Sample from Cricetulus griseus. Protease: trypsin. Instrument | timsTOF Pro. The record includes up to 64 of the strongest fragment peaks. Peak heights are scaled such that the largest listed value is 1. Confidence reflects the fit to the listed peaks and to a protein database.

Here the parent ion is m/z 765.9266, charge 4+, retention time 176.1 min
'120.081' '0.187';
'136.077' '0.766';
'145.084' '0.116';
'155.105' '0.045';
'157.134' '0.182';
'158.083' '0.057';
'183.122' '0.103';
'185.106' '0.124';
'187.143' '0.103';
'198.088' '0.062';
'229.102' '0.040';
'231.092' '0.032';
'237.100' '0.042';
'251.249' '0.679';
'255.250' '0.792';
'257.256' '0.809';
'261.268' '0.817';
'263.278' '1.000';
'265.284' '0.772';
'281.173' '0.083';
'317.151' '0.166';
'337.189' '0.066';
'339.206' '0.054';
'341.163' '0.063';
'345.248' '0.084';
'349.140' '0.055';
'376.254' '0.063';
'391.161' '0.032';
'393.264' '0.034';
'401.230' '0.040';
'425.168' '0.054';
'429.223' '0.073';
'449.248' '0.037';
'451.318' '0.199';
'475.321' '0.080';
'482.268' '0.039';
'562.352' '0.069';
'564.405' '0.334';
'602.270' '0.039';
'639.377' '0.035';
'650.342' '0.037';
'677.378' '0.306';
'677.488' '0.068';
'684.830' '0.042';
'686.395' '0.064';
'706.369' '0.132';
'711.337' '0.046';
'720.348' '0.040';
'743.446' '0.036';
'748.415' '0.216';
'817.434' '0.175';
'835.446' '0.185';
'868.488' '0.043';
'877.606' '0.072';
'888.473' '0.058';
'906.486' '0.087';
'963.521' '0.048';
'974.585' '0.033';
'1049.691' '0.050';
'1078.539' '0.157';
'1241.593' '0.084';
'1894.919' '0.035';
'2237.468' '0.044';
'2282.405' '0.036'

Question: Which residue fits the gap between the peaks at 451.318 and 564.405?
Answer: The observed gap, 113.087, agrees with the residue mass of leucine or isoleucine (L/I), 113.084.

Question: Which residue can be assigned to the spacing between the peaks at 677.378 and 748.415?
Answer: The separation is 71.037, consistent with alanine (A) at residue mass 71.037.

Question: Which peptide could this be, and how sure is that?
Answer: {"(+304.21)-AVSDASAGDYGSAIETLVTAISLIK(+304.21)": "confident"}

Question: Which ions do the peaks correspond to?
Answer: 136.08 [imm(Y)]; 376.25 [b1]; 451.32 [y1]; 475.32 [b2]; 562.35 [b3]; 564.41 [y2]; 677.38 [b4]; 677.49 [y3]; 748.42 [b5]; 817.43 [b6-H2O]; 835.45 [b6]; 877.61 [y5]; 888.47 [b7-H2O]; 906.49 [b7]; 963.52 [b8]; 1049.69 [y7]; 1078.54 [b9]; 1241.59 [b10]; 1894.92 [b17-H2O]

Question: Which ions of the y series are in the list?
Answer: y1, y2, y3, y5 and y7.